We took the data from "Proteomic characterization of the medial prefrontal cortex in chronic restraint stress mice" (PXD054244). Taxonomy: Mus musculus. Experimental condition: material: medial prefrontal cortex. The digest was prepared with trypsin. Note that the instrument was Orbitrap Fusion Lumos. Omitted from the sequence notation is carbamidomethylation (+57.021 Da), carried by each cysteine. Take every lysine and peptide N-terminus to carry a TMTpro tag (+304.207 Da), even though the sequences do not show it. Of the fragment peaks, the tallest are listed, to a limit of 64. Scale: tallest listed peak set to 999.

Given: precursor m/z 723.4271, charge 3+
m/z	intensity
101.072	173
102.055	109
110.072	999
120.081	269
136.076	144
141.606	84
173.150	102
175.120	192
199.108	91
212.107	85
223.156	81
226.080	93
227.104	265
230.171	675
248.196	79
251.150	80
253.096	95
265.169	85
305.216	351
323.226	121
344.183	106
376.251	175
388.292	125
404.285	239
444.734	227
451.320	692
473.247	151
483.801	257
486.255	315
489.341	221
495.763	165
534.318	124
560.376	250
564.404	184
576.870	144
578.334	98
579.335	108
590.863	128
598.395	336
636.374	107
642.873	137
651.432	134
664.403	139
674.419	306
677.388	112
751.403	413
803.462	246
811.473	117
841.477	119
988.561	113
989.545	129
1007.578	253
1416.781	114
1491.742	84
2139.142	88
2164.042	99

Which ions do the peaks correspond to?
y1 +K at 451.32 | y2 +F at 598.40 | y4 +QD at 841.48 | y5 +F at 988.56 | b3^2 +NKD at 483.80 | b4^2 +T at 534.32 | b5^2 +L at 590.86 | b6^2 +F at 664.40 | y5-NH3^2 at 486.26 | imm(Q) at 101.07 | imm(F) at 120.08 | intact tag at 305.22

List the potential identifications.
NKDTLFQDFK [0.99]

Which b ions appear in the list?
b3, b4, b5 and b6.

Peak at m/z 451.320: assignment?
That's y1 at m/z 451.320, in other words the last residue (K), charge 1+.

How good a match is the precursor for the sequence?
Error +6.3 ppm vs. calculated m/z 723.4226.